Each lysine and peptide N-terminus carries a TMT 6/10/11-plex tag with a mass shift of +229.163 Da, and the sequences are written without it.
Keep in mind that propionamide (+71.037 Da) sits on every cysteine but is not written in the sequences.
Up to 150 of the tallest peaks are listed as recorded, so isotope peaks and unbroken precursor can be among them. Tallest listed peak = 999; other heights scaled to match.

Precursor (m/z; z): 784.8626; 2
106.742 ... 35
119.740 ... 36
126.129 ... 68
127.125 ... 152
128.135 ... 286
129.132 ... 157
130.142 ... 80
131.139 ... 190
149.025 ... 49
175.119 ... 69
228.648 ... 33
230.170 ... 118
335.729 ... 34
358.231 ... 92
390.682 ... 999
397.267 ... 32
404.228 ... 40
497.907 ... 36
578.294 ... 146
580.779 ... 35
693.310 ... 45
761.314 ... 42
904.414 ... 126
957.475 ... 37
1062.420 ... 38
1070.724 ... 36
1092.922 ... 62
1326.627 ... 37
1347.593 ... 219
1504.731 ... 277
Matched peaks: tag reporter = 126.129, tag reporter = 127.125, tag reporter = 128.135, tag reporter = 129.132, tag reporter = 130.142, tag reporter = 131.139, y1 = 175.119, tag ion = 230.170, b1 = 358.231, y3 = 404.228, y5 = 578.294, y9-CH4SO = 904.414
Candidates, best first:
#1 QQDGAM(+15.99)DSSQTR (90%)
Modified residues: oxidation on M6 | Elemental formula: C57[13C]4H102N19[15N]O26S | Explained intensity: 42% | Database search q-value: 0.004 | Taxon: Mus musculus | Stretches of unproven order: Q2-D7, Q10-T11

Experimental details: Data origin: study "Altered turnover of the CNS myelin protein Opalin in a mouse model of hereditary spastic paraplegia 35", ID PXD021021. Sample organism: Mus musculus. Cleaved with trypsin. The experiment used LTQ Orbitrap Velos as its mass spectrometer. Multiply charged fragments may be listed at their singly charged m/z, since the data were charge-deconvoluted.